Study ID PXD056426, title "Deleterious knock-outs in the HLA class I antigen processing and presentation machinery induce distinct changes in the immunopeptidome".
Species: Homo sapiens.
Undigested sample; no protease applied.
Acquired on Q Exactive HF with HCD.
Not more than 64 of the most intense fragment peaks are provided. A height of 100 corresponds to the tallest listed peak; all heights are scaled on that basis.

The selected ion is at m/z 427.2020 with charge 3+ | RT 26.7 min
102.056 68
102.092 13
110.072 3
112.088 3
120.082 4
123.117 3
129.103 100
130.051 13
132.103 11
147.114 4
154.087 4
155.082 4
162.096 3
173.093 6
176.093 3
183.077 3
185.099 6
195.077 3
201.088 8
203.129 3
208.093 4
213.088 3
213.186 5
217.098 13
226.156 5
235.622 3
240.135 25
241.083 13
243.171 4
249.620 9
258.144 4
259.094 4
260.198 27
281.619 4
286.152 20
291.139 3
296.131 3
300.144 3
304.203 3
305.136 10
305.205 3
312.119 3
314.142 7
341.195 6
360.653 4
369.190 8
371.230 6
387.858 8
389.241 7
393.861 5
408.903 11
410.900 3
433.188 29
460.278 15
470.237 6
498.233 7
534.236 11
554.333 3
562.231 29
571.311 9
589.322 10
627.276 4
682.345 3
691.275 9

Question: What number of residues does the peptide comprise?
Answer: Number of residues: 10.

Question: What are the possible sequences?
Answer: REM[+15.9949]EEEAEKL
P(correct): 99%
Alternative assignments: none

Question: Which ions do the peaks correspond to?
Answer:
ion	m/z
immonium E	102.056
b3	433.188
b4	562.231
y2	260.198
b2	286.152
y4	460.278
b3^2	217.098
y1	132.103
a4	534.236
y5	589.322
b5	691.275
y5-H2O	571.311
b3-CH4SO	369.190
b4-CH4SO	498.233
y3	389.241
y3-H2O	371.230
b5-CH4SO	627.276
b4^2	281.619
y2-NH3	243.171
b3-H2O^2	208.093
immonium R-NH3	112.088

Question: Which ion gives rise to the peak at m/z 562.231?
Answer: m/z 562.231 is due to b4, that is, the first 4 residues (REME), charge 1+.

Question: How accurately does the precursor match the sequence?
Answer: Against the calculated m/z of 427.1993, the error is +6.2 ppm.

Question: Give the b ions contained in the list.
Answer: b2, b3, b4 and b5.